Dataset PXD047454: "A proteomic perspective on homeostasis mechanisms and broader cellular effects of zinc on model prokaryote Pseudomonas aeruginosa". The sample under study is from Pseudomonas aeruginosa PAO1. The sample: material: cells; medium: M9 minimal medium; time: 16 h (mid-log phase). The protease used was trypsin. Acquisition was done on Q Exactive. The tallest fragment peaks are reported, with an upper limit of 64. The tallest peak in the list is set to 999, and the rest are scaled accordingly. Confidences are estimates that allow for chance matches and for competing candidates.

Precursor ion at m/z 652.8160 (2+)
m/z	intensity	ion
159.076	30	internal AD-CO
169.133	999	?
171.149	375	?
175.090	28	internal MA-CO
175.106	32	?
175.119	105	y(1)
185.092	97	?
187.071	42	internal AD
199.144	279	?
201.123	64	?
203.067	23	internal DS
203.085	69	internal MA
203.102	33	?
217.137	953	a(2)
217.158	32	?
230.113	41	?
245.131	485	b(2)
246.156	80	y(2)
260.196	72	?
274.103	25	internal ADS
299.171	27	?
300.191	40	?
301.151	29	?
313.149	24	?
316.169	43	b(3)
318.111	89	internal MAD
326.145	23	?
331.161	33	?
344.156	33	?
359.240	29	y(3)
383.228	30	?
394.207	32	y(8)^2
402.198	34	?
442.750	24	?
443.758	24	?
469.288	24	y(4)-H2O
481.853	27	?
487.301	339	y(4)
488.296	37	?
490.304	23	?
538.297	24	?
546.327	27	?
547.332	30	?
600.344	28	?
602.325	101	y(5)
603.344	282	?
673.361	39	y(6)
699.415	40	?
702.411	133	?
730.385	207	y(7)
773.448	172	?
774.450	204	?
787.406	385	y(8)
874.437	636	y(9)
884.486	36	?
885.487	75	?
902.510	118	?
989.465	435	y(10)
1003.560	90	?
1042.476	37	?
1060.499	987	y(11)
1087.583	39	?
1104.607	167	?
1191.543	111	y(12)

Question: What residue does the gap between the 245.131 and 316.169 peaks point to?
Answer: Delta = 71.038; match: alanine (A) (residue mass 71.037).

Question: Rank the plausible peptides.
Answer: {"LMADSGGADQIAR": "firm, 99%"}
Another precursor seems to contribute: VVTTQAVGGTGALK (2+, m/z 651.37): b(2) 199.14, y(2) 260.20, b(3) 300.19, y(6) 546.33, y(7) 603.34, y(8) 702.41, y(9) 773.45